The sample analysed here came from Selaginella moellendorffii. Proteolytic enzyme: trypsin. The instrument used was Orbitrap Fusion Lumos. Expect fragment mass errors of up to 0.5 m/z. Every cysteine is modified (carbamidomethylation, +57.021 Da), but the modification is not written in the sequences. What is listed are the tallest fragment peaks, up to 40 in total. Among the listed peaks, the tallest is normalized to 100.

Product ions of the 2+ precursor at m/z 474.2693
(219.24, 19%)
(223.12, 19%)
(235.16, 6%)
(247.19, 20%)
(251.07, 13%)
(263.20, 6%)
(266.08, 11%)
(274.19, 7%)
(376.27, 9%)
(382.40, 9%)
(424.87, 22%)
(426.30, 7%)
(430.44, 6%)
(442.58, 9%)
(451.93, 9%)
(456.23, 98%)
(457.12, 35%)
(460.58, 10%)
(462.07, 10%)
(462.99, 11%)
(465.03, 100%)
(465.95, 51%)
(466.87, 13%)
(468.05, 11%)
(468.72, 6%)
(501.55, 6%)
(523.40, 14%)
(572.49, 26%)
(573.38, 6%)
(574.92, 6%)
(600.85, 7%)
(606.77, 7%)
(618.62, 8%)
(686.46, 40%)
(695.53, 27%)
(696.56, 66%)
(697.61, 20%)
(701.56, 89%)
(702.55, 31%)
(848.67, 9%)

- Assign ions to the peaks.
  274.19 -> y2, 501.55 -> y4, 572.49 -> y5, 701.56 -> y6, 848.67 -> y7, 424.87 -> y7++, 247.19 -> b2, 376.27 -> b3, 219.24 -> a2, 465.03 -> precursor-H2O++, 573.38 -> y5 isotope, 702.55 -> y6 isotope

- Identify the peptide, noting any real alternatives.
  VFEANLVR (98%)

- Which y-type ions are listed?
  y2, y4, y5, y6 and y7.

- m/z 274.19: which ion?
  At m/z 274.19: y2, corresponding to the last 2 residues (VR), charge 1+.

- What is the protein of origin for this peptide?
  Uncharacterized protein (SELMODRAFT_91274, D8RDU0), residues 81 to 88; number of other genes with the same peptide: 1.

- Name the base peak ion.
  At m/z 465.03: precursor-H2O++, corresponding to the whole peptide after loss of water.